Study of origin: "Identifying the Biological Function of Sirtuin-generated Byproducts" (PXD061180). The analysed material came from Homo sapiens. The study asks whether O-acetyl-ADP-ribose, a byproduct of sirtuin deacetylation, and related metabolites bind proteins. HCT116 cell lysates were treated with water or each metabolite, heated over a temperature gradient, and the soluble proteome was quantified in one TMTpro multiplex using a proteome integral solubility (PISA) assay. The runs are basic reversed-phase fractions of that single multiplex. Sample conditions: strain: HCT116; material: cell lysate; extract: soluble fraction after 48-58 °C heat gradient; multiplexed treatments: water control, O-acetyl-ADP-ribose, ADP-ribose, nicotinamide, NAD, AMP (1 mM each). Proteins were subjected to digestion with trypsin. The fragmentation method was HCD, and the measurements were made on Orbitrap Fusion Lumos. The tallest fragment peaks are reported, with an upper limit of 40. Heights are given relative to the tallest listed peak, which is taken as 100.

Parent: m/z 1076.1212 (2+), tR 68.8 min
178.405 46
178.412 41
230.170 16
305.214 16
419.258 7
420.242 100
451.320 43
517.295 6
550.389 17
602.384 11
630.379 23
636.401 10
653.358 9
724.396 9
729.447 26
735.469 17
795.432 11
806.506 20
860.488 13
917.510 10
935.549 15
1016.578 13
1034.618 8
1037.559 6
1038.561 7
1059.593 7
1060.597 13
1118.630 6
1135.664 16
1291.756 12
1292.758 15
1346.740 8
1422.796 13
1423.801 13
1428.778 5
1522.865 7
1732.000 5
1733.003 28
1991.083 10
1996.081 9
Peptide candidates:
#1 [TMTpro]-DPIVMGVTVEAGQVK[TMTpro]: very strong, 99%
Molecular formula: C83[13C]14H165N19[15N]4O28S
Calculated mass: 2150.2266 Da
Mass error: +0.6 ppm
Bond coverage: 13 of 14
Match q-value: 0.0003
Organism: Homo sapiens
Precursor neutral mass: 2150.228 Da
Residues the ladder does not order: G12-Q13
Labelled peaks:
178.405 46 none
178.412 41 none
230.170 16 none
305.214 16 whole tag
419.258 7 none
420.242 100 b(1)
451.320 43 y(1)
517.295 6 b(2)
550.389 17 y(2)
602.384 11 a(3)
630.379 23 b(3)
636.401 10 none
653.358 9 none
724.396 9 none
729.447 26 b(4)
735.469 17 y(4)
795.432 11 none
806.506 20 y(5)
860.488 13 b(5)
917.510 10 b(6)
935.549 15 y(6)
1016.578 13 b(7)
1034.618 8 y(7)
1037.559 6 none
1038.561 7 none
1059.593 7 none
1060.597 13 none
1118.630 6 y(8)-NH3
1135.664 16 y(8)
1291.756 12 y(10)
1292.758 15 y(10) isotope
1346.740 8 none
1422.796 13 y(11)
1423.801 13 y(11) isotope
1428.778 5 none
1522.865 7 none
1732.000 5 y(14)
1733.003 28 none
1991.083 10 none
1996.081 9 none